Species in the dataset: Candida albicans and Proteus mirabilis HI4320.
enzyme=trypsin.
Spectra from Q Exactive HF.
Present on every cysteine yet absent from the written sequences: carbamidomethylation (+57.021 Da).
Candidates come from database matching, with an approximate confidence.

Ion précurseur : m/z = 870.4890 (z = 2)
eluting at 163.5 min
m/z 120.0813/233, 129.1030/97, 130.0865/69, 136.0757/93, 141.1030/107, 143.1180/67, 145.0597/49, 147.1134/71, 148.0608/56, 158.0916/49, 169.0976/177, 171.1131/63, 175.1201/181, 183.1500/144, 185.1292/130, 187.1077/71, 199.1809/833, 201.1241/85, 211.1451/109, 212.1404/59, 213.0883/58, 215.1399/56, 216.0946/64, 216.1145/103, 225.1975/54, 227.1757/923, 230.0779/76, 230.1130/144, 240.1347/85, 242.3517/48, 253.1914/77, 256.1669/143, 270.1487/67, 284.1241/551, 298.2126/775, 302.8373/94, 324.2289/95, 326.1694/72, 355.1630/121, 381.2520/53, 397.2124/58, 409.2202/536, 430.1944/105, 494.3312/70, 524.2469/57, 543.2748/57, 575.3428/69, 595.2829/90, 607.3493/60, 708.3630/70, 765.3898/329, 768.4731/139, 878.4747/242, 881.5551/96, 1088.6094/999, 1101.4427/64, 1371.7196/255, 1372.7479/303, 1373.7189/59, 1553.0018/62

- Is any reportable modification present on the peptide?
  No reportable modification.

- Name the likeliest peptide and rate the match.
  IIAAPADPILGLADSFR
Probability correct: 0.99

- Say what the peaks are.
  imm(F) 120.0813
internal-AP-CO 141.1030
internal-LG-CO 143.1180
y1-NH3 158.0916
internal-AP 169.0976
internal-LG 171.1131
y1 175.1201
internal-PI-CO 183.1500
internal-IA 185.1292
a2 199.1809
internal-PI 211.1451
internal-DP 213.0883
b2 227.1757
internal-AAP 240.1347
internal-IAA 256.1669
internal-PAD 284.1241
b3 298.2126
internal-PIL 324.2289
internal-DPI 326.1694
internal-APAD 355.1630
internal-PILG 381.2520
y3 409.2202
internal-PILGL 494.3312
y4 524.2469
y5 595.2829
internal-PADPIL 607.3493
y6 708.3630
y7 765.3898
y8 878.4747
y10 1088.6094
y13 1371.7196